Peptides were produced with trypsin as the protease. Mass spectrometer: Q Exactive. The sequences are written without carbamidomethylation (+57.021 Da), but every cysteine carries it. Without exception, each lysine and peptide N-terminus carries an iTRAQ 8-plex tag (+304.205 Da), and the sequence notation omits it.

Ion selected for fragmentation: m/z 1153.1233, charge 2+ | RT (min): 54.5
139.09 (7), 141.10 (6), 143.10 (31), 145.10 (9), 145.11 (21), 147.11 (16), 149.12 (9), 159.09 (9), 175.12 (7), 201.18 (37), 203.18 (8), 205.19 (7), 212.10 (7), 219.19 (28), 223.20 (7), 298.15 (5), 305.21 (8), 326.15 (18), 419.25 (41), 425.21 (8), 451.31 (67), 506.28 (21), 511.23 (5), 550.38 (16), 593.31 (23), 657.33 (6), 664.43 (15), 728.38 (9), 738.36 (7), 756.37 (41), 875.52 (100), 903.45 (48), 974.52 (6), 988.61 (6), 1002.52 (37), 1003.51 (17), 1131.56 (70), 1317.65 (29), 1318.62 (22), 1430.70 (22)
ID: NSSYFVEWIPNNVK (0.99)
Intensity explained: 71%; Bond coverage: 12 of 13; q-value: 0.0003; Stretches of unproven order: P10-N11
Fragment ions:
139.09 7 unassigned
141.10 6 unassigned
143.10 31 unassigned
145.10 9 unassigned
145.11 21 unassigned
147.11 16 unassigned
149.12 9 unassigned
159.09 9 imm W
175.12 7 unassigned
201.18 37 unassigned
203.18 8 unassigned
205.19 7 unassigned
212.10 7 internal PN
219.19 28 unassigned
223.20 7 unassigned
298.15 5 unassigned
305.21 8 whole tag
326.15 18 internal PNN
419.25 41 b1+
425.21 8 internal PNNV
451.31 67 y1+
506.28 21 b2+
511.23 5 unassigned
550.38 16 y2+
593.31 23 b3+
657.33 6 unassigned
664.43 15 y3+
728.38 9 a4+
738.36 7 b4-H2O+
756.37 41 b4+
875.52 100 y5+
903.45 48 b5+
974.52 6 a6+
988.61 6 y6+
1002.52 37 b6+
1003.51 17 unassigned
1131.56 70 b7+
1317.65 29 b8+
1318.62 22 unassigned
1430.70 22 b9+